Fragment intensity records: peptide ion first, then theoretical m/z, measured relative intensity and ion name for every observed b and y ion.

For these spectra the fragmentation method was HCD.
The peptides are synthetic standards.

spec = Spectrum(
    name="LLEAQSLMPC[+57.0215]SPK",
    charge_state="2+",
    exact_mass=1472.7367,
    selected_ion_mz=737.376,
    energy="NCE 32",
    mz=[1360.660,1247.576,1118.533,1047.496,919.438,886.470,832.406,755.430,719.321,642.346,588.281,555.314,524.252,491.228,460.222,427.255,356.218,331.198,244.166,227.175],
    h=[1,18,21,16,41,1,16,1,33,2,100,2,1,3,1,7,18,15,13,43],
    ion=["y12","y11","y10","y9","y8","b8","y7","b7","y6","b6","y5","b5","y9^2","y4","y8^2","b4","b3","y3","y2","b2"]
)

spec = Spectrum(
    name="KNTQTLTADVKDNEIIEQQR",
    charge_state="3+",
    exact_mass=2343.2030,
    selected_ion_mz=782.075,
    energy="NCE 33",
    mz=[1371.723,1272.654,1144.559,1108.561,1072.563,1051.540,1029.532,973.495,936.987,915.489,886.463,858.468,829.921,786.447,779.889,779.397,715.368,686.383,686.365,673.363,658.346,636.831,573.299,560.279,472.251,431.236,394.219,344.193,303.178,243.145,175.119],
    h=[6,19,81,8,14,10,52,41,16,32,15,9,18,77,11,9,8,47,47,100,16,36,10,64,5,37,8,9,13,19,79],
    ion=["y11","y10","y9","y19^2","b10","y18^2","y8","b9","y16^2","y7","y15^2","b8","y14^2","y6","b14^2","y13^2","b13^2","b6","y11^2","y5","b12^2","y10^2","b5","y4","b4","y3","b7^2","b3","y2","b2","y1"]
)

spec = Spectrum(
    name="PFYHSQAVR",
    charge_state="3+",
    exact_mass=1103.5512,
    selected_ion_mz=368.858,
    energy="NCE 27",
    mz=[697.374,560.315,504.257,473.283,430.722,349.191,345.224,273.129,245.128,175.119],
    h=[37,67,62,20,41,100,28,22,21,53],
    ion=["y6","y5","y8^2","y4","y7^2","y6^2","y3","b4^2","b2","y1"]
)

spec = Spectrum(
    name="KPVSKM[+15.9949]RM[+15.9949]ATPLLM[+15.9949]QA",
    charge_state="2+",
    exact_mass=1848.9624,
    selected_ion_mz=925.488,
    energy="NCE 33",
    mz=[1485.828,1372.744,1163.591,1162.607,743.418,688.370,686.876,540.350,478.233,412.255,365.149,325.223,226.155,218.114],
    h=[24,26,24,41,67,100,37,20,34,24,93,27,23,45],
    ion=["b13","b12","y10","b10","b13^2","y6","b12^2","b5","y4","b4","y3","b3","b2","y2"]
)

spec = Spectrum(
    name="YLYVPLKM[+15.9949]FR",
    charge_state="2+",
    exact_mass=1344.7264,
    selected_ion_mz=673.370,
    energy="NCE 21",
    mz=[1069.586,906.523,807.455,597.318,591.839,539.286,535.297,453.765,440.218,404.231,277.155,175.119],
    h=[13,10,100,2,6,23,31,10,48,6,17,2],
    ion=["y8","y7","y6","y4","y9^2","b4","y8^2","y7^2","b3","y6^2","b2","y1"]
)

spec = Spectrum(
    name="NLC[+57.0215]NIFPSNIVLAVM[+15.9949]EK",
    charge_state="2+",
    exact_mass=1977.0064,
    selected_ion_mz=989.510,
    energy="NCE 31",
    mz=[1476.813,1363.729,1216.661,805.449,762.360,706.380,615.292,593.296,522.259,502.208,423.191,388.165,276.155,228.134],
    h=[5,54,100,16,11,34,57,34,21,40,26,73,4,46],
    ion=["y13","y12","y11","y7","b6","y6","b5","y5","y4","b4","y3","b3","y2","b2"]
)

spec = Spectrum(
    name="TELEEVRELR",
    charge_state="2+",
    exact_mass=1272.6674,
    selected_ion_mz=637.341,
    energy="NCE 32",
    mz=[1099.563,1043.584,986.479,930.500,857.436,801.458,672.415,602.267,586.817,522.296,473.224,465.754,417.246,401.233,344.182,336.711,288.203,231.098,175.119],
    h=[24,5,76,7,14,5,5,5,7,78,5,4,10,26,10,33,100,53,39],
    ion=["b9","y8","b8","y7","b7","y6","y5","b5","y9^2","y8^2","b4","y7^2","y3","y6^2","b3","y5^2","y2","b2","y1"]
)

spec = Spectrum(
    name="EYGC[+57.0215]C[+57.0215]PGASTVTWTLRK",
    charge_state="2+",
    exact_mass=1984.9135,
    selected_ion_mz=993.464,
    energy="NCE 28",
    mz=[1316.732,1091.621,1004.589,928.943,903.541,847.411,804.473,738.885,703.425,670.196,658.870,517.346,510.165],
    h=[100,37,7,10,10,49,28,25,12,11,9,22,7],
    ion=["y12","y9","y8","y16^2","y7","y15^2","y6","y13^2","y5","b5","y12^2","y4","b4"]
)

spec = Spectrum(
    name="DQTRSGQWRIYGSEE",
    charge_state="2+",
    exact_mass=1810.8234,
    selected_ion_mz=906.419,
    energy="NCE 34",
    mz=[1311.596,1224.564,1167.543,1039.484,959.433,853.405,848.906,832.892,784.876,773.354,768.371,734.352,724.855,697.304,696.344,645.295,614.813,588.274,584.220,558.271,501.242,421.157,364.135,345.140,277.103,244.093,148.060],
    h=[10,7,2,5,4,6,100,17,9,8,2,4,2,1,3,3,2,3,6,15,8,4,4,2,4,16,6],
    ion=["y11","y10","y9","y8","b8","y7","y14^2","b14^2","y13^2","b7","b13^2","y12^2","b12^2","y6","b11^2","b6","b10^2","b5","y5","b9^2","b4","y4","y3","b3","y2","b2","y1"]
)

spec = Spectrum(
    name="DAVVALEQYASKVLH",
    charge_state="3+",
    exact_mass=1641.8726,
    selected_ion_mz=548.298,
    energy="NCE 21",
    mz=[817.457,728.912,679.377,629.843,594.325,583.356,569.329,537.783,473.261,456.245,385.208,327.700,286.140,269.161,187.071,156.077],
    h=[1,27,100,65,18,1,2,7,2,4,9,1,31,1,19,5],
    ion=["y7","y13^2","y12^2","y11^2","y10^2","y5","b6","y9^2","y8^2","b5","b4","y6^2","b3","y2","b2","y1"]
)

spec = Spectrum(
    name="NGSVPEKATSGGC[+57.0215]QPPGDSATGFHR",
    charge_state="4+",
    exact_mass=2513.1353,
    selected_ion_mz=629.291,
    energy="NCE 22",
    mz=[1373.611,1141.538,1044.486,1028.501,971.479,947.433,884.447,866.379,815.855,800.705,783.400,781.698,775.385,772.339,752.687,719.664,715.318,687.313,687.309,644.299,635.302,623.280,617.315,577.922,571.273,544.239,543.265,522.747,516.268,515.228,514.754,496.221,486.243,477.214,474.220,459.246,442.727,388.196,381.184,358.172,312.178,309.161,259.104,175.119,172.072],
    h=[1,2,3,1,1,1,1,1,5,5,2,11,2,4,20,100,3,5,5,1,5,3,2,1,55,3,1,5,2,2,1,1,1,2,2,1,2,2,6,9,1,1,9,1,8],
    ion=["b14","y11","y10","b11","b10","y9","b9","y17^2","y16^2","y24^3","b8","y23^3","y7","y15^2","y22^3","y21^3","y13^2","y20^3","b14^2","y19^3","y12^2","b13^2","y5","y17^3","y11^2","y16^3","b12^2","y10^2","y4","y15^3","b11^2","y14^3","b10^2","y13^3","y9^2","y3","b9^2","y7^2","y11^3","b4","y2","y5^2","b3","y1","b2"]
)

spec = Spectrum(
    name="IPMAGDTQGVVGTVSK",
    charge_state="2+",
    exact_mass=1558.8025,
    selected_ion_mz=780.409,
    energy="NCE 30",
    mz=[1349.673,1218.632,1147.595,1090.574,975.547,970.466,874.499,746.441,723.867,689.419,675.340,590.351,491.282,413.222,342.185,333.213,234.145,211.144,147.113],
    h=[26,33,34,6,25,14,6,18,100,4,4,21,25,5,5,12,25,27,16],
    ion=["y14","y13","y12","y11","y10","b10","y9","y8","y15^2","y7","y14^2","y6","y5","b4","b3","y3","y2","b2","y1"]
)

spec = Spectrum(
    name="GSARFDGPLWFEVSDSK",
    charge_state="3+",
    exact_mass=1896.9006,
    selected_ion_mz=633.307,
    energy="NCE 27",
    mz=[1110.547,1087.532,997.463,901.453,841.912,811.383,691.316,682.325,664.315,634.294,617.804,544.270,535.272,451.230,436.204,406.195,394.688,349.172,234.145,147.113],
    h=[8,30,56,92,14,100,24,7,71,14,8,35,47,12,27,13,22,10,22,29],
    ion=["y9","b10","y8","b9","y14^2","y7","b7","b12^2","y6","b6","b11^2","b10^2","y5","b9^2","y4","y7^2","b8^2","y3","y2","y1"]
)